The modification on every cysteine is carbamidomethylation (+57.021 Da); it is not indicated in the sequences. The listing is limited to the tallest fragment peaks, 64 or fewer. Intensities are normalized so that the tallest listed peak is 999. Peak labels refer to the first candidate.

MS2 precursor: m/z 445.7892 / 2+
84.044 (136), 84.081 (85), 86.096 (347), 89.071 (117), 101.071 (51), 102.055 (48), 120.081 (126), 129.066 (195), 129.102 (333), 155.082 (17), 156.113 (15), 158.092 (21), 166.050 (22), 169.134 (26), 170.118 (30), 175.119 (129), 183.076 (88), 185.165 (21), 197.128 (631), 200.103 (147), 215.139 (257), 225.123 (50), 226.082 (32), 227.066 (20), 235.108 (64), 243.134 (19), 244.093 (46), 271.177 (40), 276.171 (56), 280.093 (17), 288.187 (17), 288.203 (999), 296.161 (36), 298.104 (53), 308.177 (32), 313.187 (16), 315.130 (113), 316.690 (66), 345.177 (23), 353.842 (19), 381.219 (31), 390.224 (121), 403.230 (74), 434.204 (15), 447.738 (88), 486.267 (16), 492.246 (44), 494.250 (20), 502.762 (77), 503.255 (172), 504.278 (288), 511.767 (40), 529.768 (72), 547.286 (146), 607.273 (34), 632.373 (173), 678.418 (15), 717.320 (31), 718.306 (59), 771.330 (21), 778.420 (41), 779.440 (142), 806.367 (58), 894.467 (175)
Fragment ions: none made
Candidate peptides: no peptide assigned

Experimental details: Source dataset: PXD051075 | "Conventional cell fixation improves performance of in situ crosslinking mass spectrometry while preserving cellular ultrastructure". The study's record names Escherichia coli and Homo sapiens. Recorded for this sample: strain: A549; material: cells; treatment: 4% formaldehyde fixation; dose: 1 mM labeling reagent; time: 30 min labeling; medium: Ham's F-12K with 10% FBS. The proteins underwent trypsin digestion. Peptides were fragmented with HCD and the spectra were recorded on Orbitrap Eclipse.